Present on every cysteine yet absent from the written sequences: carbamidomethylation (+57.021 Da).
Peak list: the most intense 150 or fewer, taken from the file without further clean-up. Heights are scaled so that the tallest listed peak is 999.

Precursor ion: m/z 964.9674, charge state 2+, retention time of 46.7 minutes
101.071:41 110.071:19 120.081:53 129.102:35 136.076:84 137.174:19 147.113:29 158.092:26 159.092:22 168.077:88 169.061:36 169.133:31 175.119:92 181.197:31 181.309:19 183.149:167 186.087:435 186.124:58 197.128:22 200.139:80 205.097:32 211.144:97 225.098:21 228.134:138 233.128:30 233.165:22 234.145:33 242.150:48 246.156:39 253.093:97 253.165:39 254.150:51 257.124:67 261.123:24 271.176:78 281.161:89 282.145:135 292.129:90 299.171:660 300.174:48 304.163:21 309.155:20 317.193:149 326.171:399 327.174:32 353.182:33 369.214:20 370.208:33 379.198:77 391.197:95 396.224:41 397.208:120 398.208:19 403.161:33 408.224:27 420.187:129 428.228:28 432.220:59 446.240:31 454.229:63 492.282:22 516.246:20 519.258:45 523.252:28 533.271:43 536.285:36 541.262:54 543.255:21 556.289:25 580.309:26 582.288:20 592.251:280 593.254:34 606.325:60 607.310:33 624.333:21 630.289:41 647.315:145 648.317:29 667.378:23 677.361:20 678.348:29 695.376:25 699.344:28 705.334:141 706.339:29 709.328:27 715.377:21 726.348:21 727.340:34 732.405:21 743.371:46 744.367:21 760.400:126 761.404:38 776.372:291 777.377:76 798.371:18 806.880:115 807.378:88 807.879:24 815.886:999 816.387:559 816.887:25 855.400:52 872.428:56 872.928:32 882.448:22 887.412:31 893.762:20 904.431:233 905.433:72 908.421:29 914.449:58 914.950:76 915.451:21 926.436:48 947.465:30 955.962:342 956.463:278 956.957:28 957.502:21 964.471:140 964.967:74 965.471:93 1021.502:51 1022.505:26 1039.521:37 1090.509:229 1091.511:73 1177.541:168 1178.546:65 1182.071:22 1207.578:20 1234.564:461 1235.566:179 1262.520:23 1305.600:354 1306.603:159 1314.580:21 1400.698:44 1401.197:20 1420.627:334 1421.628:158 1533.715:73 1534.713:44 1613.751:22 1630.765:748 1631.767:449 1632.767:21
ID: QGIPLDAGSWQAICDAAR, probability 99%
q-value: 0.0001
Stretches of unproven order: Q1-G2
Peak labels: [(175.119, "y1"), (246.156, "y2"), (317.193, "y3"), (432.220, "y4"), (592.251, "y5"), (705.334, "y6"), (776.372, "y7"), (904.431, "y8"), (1090.509, "y9"), (1177.541, "y10"), (1234.564, "y11"), (1305.600, "y12"), (1420.627, "y13"), (1533.715, "y14"), (1630.765, "y15"), (815.886, "y15++"), (872.428, "y16++"), (186.087, "b2"), (299.171, "b3"), (396.224, "b4"), (624.333, "b6"), (695.376, "b7"), (887.412, "y8-NH3"), (1613.751, "y15-NH3"), (806.880, "y15-H2O++"), (168.077, "b2-H2O"), (169.061, "b2-NH3"), (281.161, "b3-H2O"), (282.145, "b3-NH3"), (379.198, "b4-NH3"), (492.282, "b5-NH3"), (606.325, "b6-H2O"), (607.310, "b6-NH3"), (677.361, "b7-H2O"), (678.348, "b7-NH3"), (1207.578, "b12-NH3"), (101.071, "a1"), (158.092, "a2"), (271.176, "a3"), (667.378, "a7"), (955.962, "precursor-H2O++"), (964.967, "precursor++"), (183.149, "int IP-CO"), (211.144, "int IP"), (326.171, "int PLD"), (397.208, "int PLDA"), (454.229, "int PLDAG"), (541.262, "int PLDAGS"), (159.092, "immonium W"), (300.174, "b3 isotope"), (327.174, "int PLD isotope"), (398.208, "int PLDA isotope"), (593.254, "y5 isotope"), (706.339, "y6 isotope"), (777.377, "y7 isotope"), (807.378, "y15-H2O++ isotope"), (807.879, "y15-H2O++ 2nd isotope"), (816.387, "y15++ isotope"), (816.887, "y15++ 2nd isotope"), (872.928, "y16++ isotope"), (905.433, "y8 isotope"), (956.463, "precursor-H2O++ isotope"), (956.957, "precursor-H2O++ 2nd isotope"), (965.471, "precursor++ isotope"), (1091.511, "y9 isotope"), (1178.546, "y10 isotope"), (1235.566, "y11 isotope"), (1306.603, "y12 isotope"), (1421.628, "y13 isotope"), (1534.713, "y14 isotope"), (1631.767, "y15 isotope"), (1632.767, "y15 2nd isotope")]

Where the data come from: Proteins were cut into peptides with trypsin. Instrument = Orbitrap Exploris 480; fragmentation = HCD.